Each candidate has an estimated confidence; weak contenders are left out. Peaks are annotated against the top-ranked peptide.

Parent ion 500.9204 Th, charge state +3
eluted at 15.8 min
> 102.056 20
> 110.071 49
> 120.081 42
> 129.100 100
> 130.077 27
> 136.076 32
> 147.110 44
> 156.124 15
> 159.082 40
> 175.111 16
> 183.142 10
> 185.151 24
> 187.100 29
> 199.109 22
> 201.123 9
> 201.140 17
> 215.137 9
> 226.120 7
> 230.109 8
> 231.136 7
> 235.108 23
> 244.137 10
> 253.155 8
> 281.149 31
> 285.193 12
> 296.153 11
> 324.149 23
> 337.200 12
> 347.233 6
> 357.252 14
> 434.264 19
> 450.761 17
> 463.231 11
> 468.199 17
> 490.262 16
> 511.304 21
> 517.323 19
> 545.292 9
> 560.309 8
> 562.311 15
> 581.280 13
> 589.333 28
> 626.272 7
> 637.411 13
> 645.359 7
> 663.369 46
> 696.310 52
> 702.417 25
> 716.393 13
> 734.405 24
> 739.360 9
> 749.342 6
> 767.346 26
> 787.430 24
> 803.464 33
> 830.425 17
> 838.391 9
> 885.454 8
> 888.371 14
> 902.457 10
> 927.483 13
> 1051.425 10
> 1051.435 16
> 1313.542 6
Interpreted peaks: 696.310 b6, 110.071 imm. H, 663.369 y6, 147.110 y1, 767.346 b7, 787.430 y8-18, 734.405 y7, 324.149 b2, 434.264 y4, 468.199 b4, 562.311 y5, 716.393 y7-18, 581.280 b5, 296.153 a2, 902.457 y9-18, 838.391 b8, 545.292 y5-17, 645.359 y6-18, 347.233 y3, 749.342 b7-18
Peptide matches:
#1 HWGSLDAATQSSIK, 0.90
#2 HWGSLDAATQTSVK, 0.10
More than one sequence is compatible with the scan.
Mods: none
Molecular formula: C65H101N19O22
Monoisotopic mass: 1499.7369 Da
Cleavages seen: 10 of 13
Neutral mass: 1499.739 Da
Residues whose order the peaks leave open: H1-W2, G3-S4, S12-I13

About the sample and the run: Digestion enzyme: trypsin.